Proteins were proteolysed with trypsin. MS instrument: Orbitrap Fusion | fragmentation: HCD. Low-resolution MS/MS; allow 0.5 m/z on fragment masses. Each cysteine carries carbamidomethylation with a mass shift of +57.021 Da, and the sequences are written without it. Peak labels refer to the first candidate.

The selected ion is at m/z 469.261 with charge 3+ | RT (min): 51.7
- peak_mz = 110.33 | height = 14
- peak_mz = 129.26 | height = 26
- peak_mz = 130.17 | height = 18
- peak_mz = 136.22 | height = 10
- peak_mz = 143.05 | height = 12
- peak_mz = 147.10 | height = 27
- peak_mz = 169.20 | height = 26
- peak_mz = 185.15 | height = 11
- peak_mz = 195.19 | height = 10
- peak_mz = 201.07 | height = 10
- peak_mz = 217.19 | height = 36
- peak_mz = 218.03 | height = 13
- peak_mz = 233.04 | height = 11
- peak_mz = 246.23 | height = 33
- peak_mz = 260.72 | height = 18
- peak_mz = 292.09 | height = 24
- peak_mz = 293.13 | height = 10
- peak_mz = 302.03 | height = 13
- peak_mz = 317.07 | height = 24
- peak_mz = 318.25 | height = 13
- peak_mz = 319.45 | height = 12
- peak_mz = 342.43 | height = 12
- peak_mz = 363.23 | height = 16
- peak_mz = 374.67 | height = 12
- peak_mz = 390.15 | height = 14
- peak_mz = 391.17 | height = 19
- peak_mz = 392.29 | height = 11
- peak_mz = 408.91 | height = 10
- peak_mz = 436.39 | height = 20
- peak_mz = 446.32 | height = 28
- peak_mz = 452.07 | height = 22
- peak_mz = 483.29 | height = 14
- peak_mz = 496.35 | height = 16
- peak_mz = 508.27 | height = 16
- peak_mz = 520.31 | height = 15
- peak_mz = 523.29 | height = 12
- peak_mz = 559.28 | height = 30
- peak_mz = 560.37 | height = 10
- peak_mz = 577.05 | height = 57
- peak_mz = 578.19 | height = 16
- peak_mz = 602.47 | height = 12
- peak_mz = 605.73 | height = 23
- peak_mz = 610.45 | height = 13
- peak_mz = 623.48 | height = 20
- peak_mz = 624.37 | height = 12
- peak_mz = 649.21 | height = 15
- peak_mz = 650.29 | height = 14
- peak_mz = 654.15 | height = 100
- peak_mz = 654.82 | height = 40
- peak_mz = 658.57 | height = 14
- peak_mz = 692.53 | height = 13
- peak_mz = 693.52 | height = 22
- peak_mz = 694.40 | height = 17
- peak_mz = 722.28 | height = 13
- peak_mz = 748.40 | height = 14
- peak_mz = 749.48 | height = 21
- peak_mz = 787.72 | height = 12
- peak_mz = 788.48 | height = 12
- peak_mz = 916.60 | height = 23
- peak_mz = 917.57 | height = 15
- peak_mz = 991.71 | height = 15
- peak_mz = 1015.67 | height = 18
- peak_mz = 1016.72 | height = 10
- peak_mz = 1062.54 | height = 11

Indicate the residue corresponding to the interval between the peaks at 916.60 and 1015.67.
gap=99.07; residue=valine (V); residue mass=99.07

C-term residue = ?
The residue is lysine (K).

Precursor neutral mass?
M = (m/z − 1.00728) × 3 = 1404.761 Da.

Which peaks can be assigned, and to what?
147.10 [y1], 246.23 [y2], 317.07 [y3], 446.32 [y4], 559.28 [y5], 658.57 [y6], 916.60 [y8], 1015.67 [y9], 508.27 [y9(2+)], 577.05 [y10(2+)], 605.73 [y11(2+)], 654.15 [y12(2+)], 391.17 [b4], 748.40 [b7], 374.67 [b7(2+)], 169.20 [a2], 560.37 [y5 isotope], 917.57 [y8 isotope], 1016.72 [y9 isotope]

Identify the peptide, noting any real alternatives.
{"VPGHVEEVLEAVK": "99%"}

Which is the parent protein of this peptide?
thioredoxin-dependent peroxiredoxin (KEC54_16610, A0AAX3W9H2), residues 140 to 152 (shared; other genes: 1).

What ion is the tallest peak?
m/z 654.15 = y12(2+); the last 12 residues (PGHVEEVLEAVK), charge 2+.